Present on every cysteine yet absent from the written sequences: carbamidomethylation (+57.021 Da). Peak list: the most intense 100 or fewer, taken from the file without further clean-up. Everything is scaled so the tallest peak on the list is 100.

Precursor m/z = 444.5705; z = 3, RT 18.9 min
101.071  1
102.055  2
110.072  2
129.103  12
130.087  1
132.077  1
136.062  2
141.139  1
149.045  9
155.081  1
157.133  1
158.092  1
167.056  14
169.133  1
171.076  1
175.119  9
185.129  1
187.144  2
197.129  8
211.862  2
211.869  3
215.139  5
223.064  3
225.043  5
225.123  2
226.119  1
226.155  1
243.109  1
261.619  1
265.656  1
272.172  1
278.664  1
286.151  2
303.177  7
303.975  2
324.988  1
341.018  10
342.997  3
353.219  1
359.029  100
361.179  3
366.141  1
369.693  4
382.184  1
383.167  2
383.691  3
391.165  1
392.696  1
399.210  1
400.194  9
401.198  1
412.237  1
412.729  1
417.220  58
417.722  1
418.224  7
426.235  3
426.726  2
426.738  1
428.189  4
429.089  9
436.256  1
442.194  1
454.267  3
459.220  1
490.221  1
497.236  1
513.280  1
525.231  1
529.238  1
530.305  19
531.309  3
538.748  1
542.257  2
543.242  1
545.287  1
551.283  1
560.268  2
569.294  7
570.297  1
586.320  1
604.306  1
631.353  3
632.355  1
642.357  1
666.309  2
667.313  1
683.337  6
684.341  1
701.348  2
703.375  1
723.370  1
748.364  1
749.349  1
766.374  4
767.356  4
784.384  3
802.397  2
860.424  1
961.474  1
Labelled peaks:
- y1, 175.119
- y2, 303.177
- y3, 417.220
- y4, 530.305
- y4 2+, 265.656
- y5, 631.353
- y7, 860.424
- y8, 961.474
- y9 2+, 545.287
- b6, 701.348
- b7, 802.397
- y1-NH3, 158.092
- y2-NH3, 286.151
- y3-H2O, 399.210
- y3-NH3, 400.194
- y4-NH3, 513.280
- b2-H2O, 225.123
- b3-H2O, 353.219
- b4-H2O, 454.267
- b5-H2O, 569.294
- b6-H2O, 683.337
- b7-H2O, 784.384
- b7-H2O 2+, 392.696
- a1, 102.055
- a2, 215.139
- internal KTDN, 459.220
- Imm-Q, 101.071
- y3-NH3 13C, 401.198
- y3 13C, 418.224
- y4 13C, 531.309
- b5-H2O 13C, 570.297
- y5 13C, 632.355
- b6-H2O 13C, 684.341
Candidate sequences:
1. ELKTDNTLNQR: 99%
Formula: C54H94N18O21
Error: +4.2 ppm
Cleavages seen: 8 of 10
Source protein: Polypyrimidine tract-binding protein 2 (Ptbp2, Q91Z31)
Protein positions: 135-145
Protein's organism: Mus musculus
Observed mass: 1330.690 Da
Order not shown by the fragments: E1-L2, D5-N6

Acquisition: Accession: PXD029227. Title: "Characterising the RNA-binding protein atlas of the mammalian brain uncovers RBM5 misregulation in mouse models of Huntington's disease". The sample under study is from Mus musculus. Experimental condition: material: brain hemisphere dissociated cells; genotype: wild type (R6/2 littermate); treatment: UV cross-linked (254 nm); extract: oligo(dT) pull-down of RNA-bound peptides; method: Q Exactive HF, C18 nanoLC, DDA. Peptides were generated by digestion with trypsin. MS/MS fragmentation: HCD.